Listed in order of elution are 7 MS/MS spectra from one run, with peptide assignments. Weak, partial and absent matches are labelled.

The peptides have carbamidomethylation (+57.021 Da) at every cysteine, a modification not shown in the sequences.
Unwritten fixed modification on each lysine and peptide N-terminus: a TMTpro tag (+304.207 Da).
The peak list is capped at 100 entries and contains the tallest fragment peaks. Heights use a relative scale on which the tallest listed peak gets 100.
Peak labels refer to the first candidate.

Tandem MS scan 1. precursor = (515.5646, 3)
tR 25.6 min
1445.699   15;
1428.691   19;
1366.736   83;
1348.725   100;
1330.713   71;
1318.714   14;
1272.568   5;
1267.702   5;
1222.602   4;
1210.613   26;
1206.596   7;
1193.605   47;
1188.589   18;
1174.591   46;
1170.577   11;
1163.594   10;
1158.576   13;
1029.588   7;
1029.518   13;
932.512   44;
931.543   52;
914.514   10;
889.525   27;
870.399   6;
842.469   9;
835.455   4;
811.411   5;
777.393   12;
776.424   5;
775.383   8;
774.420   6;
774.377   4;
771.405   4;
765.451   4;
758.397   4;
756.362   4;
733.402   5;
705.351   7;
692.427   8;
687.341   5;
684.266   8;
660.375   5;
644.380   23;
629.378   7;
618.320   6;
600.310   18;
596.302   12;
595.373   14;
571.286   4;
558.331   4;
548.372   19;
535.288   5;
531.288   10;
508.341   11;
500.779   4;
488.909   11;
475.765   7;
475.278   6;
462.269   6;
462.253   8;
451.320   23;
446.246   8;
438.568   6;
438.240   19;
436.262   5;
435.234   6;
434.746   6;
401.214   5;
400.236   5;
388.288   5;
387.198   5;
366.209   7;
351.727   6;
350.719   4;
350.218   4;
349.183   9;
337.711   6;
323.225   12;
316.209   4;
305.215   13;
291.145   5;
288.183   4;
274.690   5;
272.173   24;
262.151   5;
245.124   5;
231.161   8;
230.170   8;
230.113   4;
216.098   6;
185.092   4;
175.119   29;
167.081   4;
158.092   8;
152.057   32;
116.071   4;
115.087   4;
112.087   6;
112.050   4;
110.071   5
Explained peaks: 175.119 (y1), 262.151 (y2), 349.183 (y3), 462.269 (y4), 231.161 (b1 2+), 288.183 (b2 2+), 158.092 (y1-NH3), 245.124 (y2-NH3), 531.288 (y5-H3PO4), 618.320 (y6-H3PO4), 705.351 (y7-H3PO4), 558.331 (b2-NH3), 644.380 (b3-H3PO4), 366.209 (b4-H3PO4 2+), 112.087 (imm R-NH3), 305.215 (whole tag)
Putative IDs:
  RNS[Phospho]SSS[Phospho]LSSR (prob. 0.70)
  RNS[Phospho]SS[Phospho]SLSSR (prob. 0.15)
Same sequence; the site is what is uncertain.
Taxon: Mus musculus

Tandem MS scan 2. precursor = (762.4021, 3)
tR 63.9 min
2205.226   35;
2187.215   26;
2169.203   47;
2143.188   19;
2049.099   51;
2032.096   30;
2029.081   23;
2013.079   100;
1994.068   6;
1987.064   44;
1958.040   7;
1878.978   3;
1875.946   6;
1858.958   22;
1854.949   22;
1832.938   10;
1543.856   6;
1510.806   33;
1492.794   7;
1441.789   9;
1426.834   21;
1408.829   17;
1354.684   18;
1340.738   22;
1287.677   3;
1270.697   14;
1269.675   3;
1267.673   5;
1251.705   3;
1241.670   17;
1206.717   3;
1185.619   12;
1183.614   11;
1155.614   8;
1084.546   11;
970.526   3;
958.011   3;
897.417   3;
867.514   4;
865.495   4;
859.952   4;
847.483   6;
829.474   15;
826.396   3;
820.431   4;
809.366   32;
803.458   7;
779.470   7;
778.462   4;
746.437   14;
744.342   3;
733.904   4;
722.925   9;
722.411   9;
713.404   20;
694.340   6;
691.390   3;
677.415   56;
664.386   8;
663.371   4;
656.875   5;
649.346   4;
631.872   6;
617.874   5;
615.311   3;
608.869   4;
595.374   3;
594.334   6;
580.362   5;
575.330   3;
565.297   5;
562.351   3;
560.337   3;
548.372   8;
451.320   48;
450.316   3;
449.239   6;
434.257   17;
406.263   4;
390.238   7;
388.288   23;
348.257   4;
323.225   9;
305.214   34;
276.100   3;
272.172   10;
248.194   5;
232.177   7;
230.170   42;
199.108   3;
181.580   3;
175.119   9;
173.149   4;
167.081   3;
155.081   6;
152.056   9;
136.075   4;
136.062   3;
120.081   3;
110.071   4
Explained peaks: 451.320 (y1), 580.362 (y2), 677.415 (y3), 434.257 (b1), 565.297 (b2), 694.340 (b3), 809.366 (b4), 1241.670 (b5), 1340.738 (b6), 1441.789 (b7), 562.351 (y2-H2O), 746.437 (y4-H3PO4), 826.396 (y4-H2O), 847.483 (y5-H3PO4), 1510.806 (b8-H3PO4), 406.263 (a1), 305.214 (whole tag)
Putative IDs:
  EMEDKVTS[Phospho]PEK (prob. 0.99)
Calculated monoisotopic mass: 2284.1844 Da | Taxon: Mus musculus

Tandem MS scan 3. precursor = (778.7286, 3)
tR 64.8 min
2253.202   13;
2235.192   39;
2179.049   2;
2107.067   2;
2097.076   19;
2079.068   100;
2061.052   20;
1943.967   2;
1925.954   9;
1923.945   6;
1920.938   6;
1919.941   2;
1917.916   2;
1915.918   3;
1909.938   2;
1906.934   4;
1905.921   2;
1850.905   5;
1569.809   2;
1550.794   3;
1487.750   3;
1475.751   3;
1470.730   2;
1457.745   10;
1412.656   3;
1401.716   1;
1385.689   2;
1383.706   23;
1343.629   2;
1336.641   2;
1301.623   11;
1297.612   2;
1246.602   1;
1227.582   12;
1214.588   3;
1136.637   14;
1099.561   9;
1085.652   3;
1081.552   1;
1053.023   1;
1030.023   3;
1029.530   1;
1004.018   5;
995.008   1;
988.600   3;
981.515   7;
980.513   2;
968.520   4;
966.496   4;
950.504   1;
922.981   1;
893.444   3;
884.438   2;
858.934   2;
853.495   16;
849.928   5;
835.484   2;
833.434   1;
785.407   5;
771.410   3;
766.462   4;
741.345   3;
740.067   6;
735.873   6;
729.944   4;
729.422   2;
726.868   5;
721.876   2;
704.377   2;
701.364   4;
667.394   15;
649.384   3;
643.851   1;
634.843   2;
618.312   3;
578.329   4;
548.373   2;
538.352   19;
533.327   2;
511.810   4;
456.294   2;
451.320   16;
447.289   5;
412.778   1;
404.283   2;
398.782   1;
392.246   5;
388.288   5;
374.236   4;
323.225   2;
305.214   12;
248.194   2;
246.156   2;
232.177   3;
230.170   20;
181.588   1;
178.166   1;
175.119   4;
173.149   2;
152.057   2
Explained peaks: 451.320 (y1), 538.352 (y2), 667.394 (y3), 766.462 (y4), 853.495 (y5), 968.520 (y6), 1099.561 (y7), 1214.588 (y8), 1343.629 (y9), 392.246 (b1), 412.778 (b2 2+), 618.312 (b5 2+), 741.345 (b7 2+), 649.384 (y3-H2O), 835.484 (y5-H2O), 950.504 (y6-H2O), 1081.552 (y7-H2O), 1412.656 (y10-H3PO4), 922.981 (y11-H3PO4 2+), 447.289 (b3-H3PO4 2+), 511.810 (b4-H3PO4 2+), 634.843 (b6-H3PO4 2+), 1383.706 (b7-H3PO4), 1470.730 (b8-H3PO4), 735.873 (b8-H3PO4 2+), 1569.809 (b9-H3PO4), 785.407 (b9-H3PO4 2+), 849.928 (b10-H3PO4 2+), 893.444 (b11-H3PO4 2+), 305.214 (whole tag)
Putative IDs:
  SKS[Phospho]EDMDSVESK (prob. 0.99)
Calculated monoisotopic mass: 2333.1643 Da | Taxon: Mus musculus

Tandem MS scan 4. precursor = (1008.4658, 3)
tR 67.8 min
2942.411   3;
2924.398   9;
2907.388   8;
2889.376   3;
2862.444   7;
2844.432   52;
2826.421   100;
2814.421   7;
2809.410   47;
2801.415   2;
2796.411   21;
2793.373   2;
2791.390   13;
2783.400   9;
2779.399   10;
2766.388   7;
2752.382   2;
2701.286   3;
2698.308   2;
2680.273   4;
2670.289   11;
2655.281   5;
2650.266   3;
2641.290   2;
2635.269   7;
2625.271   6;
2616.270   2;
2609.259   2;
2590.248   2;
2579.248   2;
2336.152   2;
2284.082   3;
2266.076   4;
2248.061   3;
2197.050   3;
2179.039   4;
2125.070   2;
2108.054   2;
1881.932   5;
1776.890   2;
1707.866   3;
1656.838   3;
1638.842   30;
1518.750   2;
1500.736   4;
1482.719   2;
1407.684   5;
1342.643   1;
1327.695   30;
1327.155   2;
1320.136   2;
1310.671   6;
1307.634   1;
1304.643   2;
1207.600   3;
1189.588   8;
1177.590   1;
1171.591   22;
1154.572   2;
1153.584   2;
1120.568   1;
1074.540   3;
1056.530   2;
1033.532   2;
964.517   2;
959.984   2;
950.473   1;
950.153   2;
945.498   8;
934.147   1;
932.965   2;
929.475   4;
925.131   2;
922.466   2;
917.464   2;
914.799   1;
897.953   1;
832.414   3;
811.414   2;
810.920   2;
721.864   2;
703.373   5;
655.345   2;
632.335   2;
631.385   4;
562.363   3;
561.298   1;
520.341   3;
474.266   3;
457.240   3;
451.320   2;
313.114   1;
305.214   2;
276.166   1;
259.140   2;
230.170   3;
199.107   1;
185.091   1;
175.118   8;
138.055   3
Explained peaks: 175.118 (y1), 276.166 (y2), 474.266 (y4), 561.298 (y5), 632.335 (y6), 703.373 (y7), 832.414 (y8), 945.498 (y9), 1074.540 (y10), 1171.591 (y11), 1327.695 (y12), 721.864 (y13 2+), 1638.842 (y15), 562.363 (b2), 259.140 (y2-NH3), 457.240 (y4-NH3), 1056.530 (y10-H2O), 1153.584 (y11-H2O), 1154.572 (y11-NH3), 1310.671 (y12-NH3), 655.345 (y12-H2O 2+), 810.920 (y15-H2O 2+), 811.414 (y15-NH3 2+), 1707.866 (y16-H3PO4), 897.953 (y17-H3PO4 2+), 1881.932 (y18-H3PO4), 2197.050 (y20-H3PO4), 631.385 (b3-H3PO4), 1033.532 (b6-H3PO4), 1120.568 (b7-H3PO4), 305.214 (whole tag)
Putative IDs:
  TRS[Phospho]WESSS[Phospho]PVDRPELEAASPTTR (prob. 0.40)
  TRSWES[Phospho]SS[Phospho]PVDRPELEAASPTTR (prob. 0.35)
  T[Phospho]RSWESSS[Phospho]PVDRPELEAASPTTR (prob. 0.20)
  TRSWESS[Phospho]S[Phospho]PVDRPELEAASPTTR (prob. 0.05)
Same sequence; the site is what is uncertain.
Taxon: Mus musculus

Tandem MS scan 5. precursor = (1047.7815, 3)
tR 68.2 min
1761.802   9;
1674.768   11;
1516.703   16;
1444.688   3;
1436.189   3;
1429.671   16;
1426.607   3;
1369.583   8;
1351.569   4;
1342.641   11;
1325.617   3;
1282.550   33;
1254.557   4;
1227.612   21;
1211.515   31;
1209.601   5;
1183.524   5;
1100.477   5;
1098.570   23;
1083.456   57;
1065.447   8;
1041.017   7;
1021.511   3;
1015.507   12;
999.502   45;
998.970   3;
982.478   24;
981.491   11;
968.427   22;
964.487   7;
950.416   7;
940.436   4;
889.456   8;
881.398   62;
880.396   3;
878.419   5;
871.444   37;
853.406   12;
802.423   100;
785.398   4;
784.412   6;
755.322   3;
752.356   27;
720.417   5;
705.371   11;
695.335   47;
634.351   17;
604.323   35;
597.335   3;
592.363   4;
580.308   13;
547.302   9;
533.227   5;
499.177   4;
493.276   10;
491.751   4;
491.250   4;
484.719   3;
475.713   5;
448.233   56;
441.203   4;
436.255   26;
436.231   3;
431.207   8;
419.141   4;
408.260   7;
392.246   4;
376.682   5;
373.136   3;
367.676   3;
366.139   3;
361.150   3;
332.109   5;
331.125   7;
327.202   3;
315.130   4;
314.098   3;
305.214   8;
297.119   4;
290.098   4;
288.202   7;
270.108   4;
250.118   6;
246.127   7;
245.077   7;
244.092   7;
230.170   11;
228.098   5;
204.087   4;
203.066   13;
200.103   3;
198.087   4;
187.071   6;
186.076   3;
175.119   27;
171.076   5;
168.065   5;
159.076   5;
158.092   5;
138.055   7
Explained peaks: 175.119 (y1), 288.202 (y2), 448.233 (y3), 547.302 (y4), 604.323 (y5), 705.371 (y6), 802.423 (y7), 436.255 (b1), 493.276 (b2), 580.308 (b3), 695.335 (b4), 752.356 (b5), 881.398 (b6), 968.427 (b7), 1083.456 (b8), 1211.515 (b9), 1282.550 (b10), 1369.583 (b11), 1426.607 (b12), 158.092 (y1-NH3), 431.207 (y3-NH3), 784.412 (y7-H2O), 785.398 (y7-NH3), 871.444 (y8-H3PO4), 436.231 (y8-H3PO4 2+), 999.502 (y9-H3PO4), 1098.570 (y10-H3PO4), 1227.612 (y11-H3PO4), 1342.641 (y12-H3PO4), 1429.671 (y13-H3PO4), 755.322 (y13-H2O 2+), 1516.703 (y14-H3PO4), 1674.768 (y16-H3PO4), 1761.802 (y17-H3PO4), 950.416 (b7-H2O), 1065.447 (b8-H2O), 1351.569 (b11-H2O), 408.260 (a1), 853.406 (a6), 940.436 (a7), 1183.524 (a9), 1254.557 (a10), 159.076 (internal-AS), 187.071 (internal-GE), 200.103 (internal-QA), 203.066 (internal-SD), 244.092 (internal-DQ), 245.077 (internal-DE), 290.098 (internal-SSD), 314.098 (internal-ESD-H2O), 315.130 (internal-DQA), 331.125 (internal-SDQ), 332.109 (internal-ESD), 419.141 (internal-SSDE), 305.214 (whole tag)
Putative IDs:
  MGSDGESDQASGTSSDEVQS[Phospho]PTGVCLR (prob. 0.99)
Calculated monoisotopic mass: 3140.3236 Da | Taxon: Mus musculus

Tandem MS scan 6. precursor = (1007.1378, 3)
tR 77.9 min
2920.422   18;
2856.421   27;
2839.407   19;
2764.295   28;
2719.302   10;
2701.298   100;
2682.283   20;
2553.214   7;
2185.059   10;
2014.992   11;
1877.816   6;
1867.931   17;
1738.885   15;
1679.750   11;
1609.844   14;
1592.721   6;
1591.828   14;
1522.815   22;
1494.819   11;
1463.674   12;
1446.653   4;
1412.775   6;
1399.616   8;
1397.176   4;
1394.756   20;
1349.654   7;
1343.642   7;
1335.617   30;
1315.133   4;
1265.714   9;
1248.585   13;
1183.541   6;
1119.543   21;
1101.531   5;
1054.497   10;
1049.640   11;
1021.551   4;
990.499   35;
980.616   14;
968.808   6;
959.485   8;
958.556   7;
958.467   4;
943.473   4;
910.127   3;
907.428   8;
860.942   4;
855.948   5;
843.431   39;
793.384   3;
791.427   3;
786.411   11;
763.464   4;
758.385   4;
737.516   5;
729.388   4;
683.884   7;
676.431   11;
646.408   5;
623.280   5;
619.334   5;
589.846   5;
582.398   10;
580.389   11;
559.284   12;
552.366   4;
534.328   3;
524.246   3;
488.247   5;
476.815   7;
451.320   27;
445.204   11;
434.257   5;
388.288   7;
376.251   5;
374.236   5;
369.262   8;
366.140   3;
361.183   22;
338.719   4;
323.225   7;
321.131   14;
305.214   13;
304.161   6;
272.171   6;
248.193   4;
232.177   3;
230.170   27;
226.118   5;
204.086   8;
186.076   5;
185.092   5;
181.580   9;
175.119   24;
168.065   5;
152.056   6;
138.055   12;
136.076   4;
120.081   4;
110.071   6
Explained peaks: 175.119 (y1), 304.161 (y2), 623.280 (y5), 793.384 (y7), 907.428 (y9), 1054.497 (y10), 1183.541 (y11), 1399.616 (y13), 737.516 (b1), 369.262 (b1 2+), 980.616 (b3), 488.247 (y4-CH4SO), 559.284 (y5-CH4SO), 729.388 (y7-CH4SO), 786.411 (y8-CH4SO), 843.431 (y9-CH4SO), 990.499 (y10-CH4SO), 1119.543 (y11-CH4SO), 1248.585 (y12-CH4SO), 1335.617 (y13-CH4SO), 1463.674 (y14-CH4SO), 1592.721 (y15-CH4SO), 1679.750 (y16-CH4SO), 1049.640 (b4-H3PO4), 589.846 (b5-H3PO4 2+), 1265.714 (b6-H3PO4), 1394.756 (b7-H3PO4), 1522.815 (b8-H3PO4), 1609.844 (b9-H3PO4), 1738.885 (b10-H3PO4), 1867.931 (b11-H3PO4), 2014.992 (b12-H3PO4), 120.081 (imm F), 305.214 (whole tag)
Putative IDs:
  KGWS[Phospho]ESEQSEEFGGGIATM[Oxidation]ER (prob. 0.65)
  KGWSES[Phospho]EQSEEFGGGIATM[Oxidation]ER (prob. 0.30)
Same sequence; the site is what is uncertain.
Taxon: Mus musculus

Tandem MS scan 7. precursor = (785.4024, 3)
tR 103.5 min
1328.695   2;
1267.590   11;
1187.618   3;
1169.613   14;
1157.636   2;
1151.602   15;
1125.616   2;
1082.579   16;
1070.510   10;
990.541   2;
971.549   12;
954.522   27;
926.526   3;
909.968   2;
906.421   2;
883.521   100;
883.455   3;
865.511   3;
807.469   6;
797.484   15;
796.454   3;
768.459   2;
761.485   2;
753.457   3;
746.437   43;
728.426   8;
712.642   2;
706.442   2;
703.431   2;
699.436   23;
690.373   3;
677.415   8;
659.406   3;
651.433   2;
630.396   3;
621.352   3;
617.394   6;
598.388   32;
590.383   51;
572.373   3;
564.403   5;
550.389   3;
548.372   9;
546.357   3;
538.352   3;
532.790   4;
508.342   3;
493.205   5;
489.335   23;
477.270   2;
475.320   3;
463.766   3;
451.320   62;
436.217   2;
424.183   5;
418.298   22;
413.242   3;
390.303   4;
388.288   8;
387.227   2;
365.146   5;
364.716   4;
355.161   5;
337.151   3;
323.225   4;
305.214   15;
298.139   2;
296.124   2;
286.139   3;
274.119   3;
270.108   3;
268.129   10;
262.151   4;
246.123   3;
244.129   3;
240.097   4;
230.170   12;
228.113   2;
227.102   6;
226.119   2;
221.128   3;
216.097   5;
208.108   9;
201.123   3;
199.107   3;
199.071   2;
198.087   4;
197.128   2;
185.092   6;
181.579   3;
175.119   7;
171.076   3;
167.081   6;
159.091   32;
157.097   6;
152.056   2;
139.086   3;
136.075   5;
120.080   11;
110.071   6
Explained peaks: 451.320 (y1), 598.388 (y2), 699.436 (y3), 883.521 (y5), 418.298 (b1), 489.335 (b2), 590.383 (b3), 677.415 (b4), 1070.510 (b7), 768.459 (y4-H2O), 865.511 (y5-H2O), 572.373 (b3-H2O), 659.406 (b4-H2O), 746.437 (b5-H3PO4), 1187.618 (b9-H3PO4), 1267.590 (b9-H2O), 390.303 (a1), 157.097 (internal-PS-CO), 167.081 (internal-PS-H2O), 185.092 (internal-PS), 198.087 (internal-QS-H2O), 199.107 (internal-PE-CO), 216.097 (internal-QS), 227.102 (internal-PE), 246.123 (internal-SW-CO), 268.129 (internal-PST-H2O), 274.119 (internal-SW), 286.139 (internal-PST), 337.151 (internal-PEQ-H2O), 355.161 (internal-PEQ), 120.080 (imm F), 159.091 (imm W), 305.214 (whole tag)
Putative IDs:
  LATSS[Phospho]PEQSWPSTFK (prob. 0.95)
Calculated monoisotopic mass: 2353.1852 Da | Taxon: Mus musculus

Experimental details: Sample source (organism): Mus musculus. Conditions of this sample: material: chondrocytes; extract: phosphopeptide enriched (Fe-NTA); fraction: 05. enzyme=trypsin. Instrument: Orbitrap Fusion Lumos.